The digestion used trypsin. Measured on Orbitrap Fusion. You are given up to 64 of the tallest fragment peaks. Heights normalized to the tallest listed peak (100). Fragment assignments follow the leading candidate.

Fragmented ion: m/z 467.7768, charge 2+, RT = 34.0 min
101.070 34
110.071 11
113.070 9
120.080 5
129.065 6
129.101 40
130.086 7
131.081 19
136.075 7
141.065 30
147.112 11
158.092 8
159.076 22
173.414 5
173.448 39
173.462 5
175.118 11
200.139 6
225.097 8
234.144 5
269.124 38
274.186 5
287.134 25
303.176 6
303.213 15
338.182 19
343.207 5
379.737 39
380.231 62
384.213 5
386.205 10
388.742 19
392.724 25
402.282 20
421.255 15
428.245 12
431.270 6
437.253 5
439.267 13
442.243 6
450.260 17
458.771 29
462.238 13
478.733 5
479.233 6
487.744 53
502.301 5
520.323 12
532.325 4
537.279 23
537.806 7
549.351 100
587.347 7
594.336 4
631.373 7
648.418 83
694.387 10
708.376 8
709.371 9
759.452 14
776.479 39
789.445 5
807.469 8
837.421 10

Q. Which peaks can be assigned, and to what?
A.
imm(Q) 101.07
imm(F) 120.08
y1-H2O 129.10
y1-NH3 130.09
a2 131.08
b2-H2O 141.07
y1 147.11
b2 159.08
b3-H2O 269.12
b3 287.13
y2 303.21
y6-NH3^2+ 380.23
b4 386.21
y6^2+ 388.74
y3 402.28
y7^2+ 439.27
precursor-H2O^2+ 458.77
y4-NH3 532.33
y4 549.35
y5 648.42
y6-NH3 759.45
y6 776.48

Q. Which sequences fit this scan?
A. GTQVFVRK
Confidence: very strong
Could also be: none found
Likely co-fragmented peptide: ESIVHENYKQR (3+, m/z 468.24): y1 175.12, y2 303.18, y3 431.27, y4 594.34, y5 708.38, y6 837.42